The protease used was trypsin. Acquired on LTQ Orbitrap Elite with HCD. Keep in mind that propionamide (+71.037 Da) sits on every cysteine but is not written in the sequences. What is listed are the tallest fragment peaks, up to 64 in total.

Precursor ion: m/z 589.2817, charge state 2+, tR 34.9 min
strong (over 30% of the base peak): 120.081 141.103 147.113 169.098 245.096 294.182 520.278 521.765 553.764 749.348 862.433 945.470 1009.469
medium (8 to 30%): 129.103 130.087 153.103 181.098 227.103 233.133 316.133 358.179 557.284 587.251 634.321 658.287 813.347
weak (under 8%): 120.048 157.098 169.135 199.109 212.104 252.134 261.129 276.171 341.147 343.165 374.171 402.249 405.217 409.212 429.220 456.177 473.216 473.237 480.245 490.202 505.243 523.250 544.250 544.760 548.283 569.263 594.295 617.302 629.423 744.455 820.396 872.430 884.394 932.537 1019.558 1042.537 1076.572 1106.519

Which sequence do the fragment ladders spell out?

The 2+ precursor at m/z 589.2817 corresponds to a neutral mass of 1176.549 Da.

y series (read from the C-terminus; start 19.018, water plus a proton):
y1 147.113: +128.095 = K
y2 294.182: +147.069 = F
y4 520.278: +226.096 = a gap consistent with E + P
y5 634.321: +114.043 = N
y6 749.348: +115.027 = D
y7 862.433: +113.085 = L/I
y8 1009.469: +147.036 = M(+15.99)
y9 1106.519: +97.050 = P
MH+ minus the last y ion: 71.04 = A

b ladder as read from the N-terminus, with a proton (1.007) as the base:
b2 169.098: +168.091 = a gap consistent with A + P
b3 316.133: +147.035 = M(+15.99)
b4 429.220: +113.087 = L/I
b5 544.250: +115.030 = D
b6 658.287: +114.037 = N

So far the sequence reads APM[Oxidation]LDN{226.096}FK, with masses in place of the unread parts. L stands for leucine or isoleucine, which have the same mass.

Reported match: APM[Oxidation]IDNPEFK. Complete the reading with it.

- PE: calculated 226.095, observed 226.096
Whole peptide: calculated 1176.549 Da, measured 1176.549.

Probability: 99%
Interpreted peaks: 553.764 y9^2 | 294.182 y2 | 521.765 y9-CH4SO^2 | 862.433 y7 | 749.348 y6 | 141.103 a2 | 520.278 y4 | 945.470 y8-CH4SO | 1009.469 y8 | 147.113 y1 | 245.096 int. PM[Oxidation] | 169.098 b2 | 120.081 imm F | 587.251 int. PM[Oxidation]IDN | 129.103 y1-H2O | 634.321 y5 | 658.287 b6 | 130.087 y1-NH3 | 227.103 int. PE | 233.133 int. M[Oxidation]I-CO | 557.284 parent-CH4SO^2 | 358.179 int. PM[Oxidation]I | 316.133 b3 | 374.171 int. PEF | 473.237 y8-CH4SO^2 | 252.134 b3-CH4SO | 276.171 y2-H2O | 1106.519 y9 | 505.243 y8^2 | 212.104 int. NP | 456.177 int. DNPE | 343.165 int. IDN | 544.760 y9-H2O^2 | 544.250 b5 | 199.109 int. PE-CO | 261.129 int. M[Oxidation]I | 341.147 int. NPE | 429.220 b4 | 405.217 y3-H2O | 490.202 int. M[Oxidation]IDN | 480.245 b5-CH4SO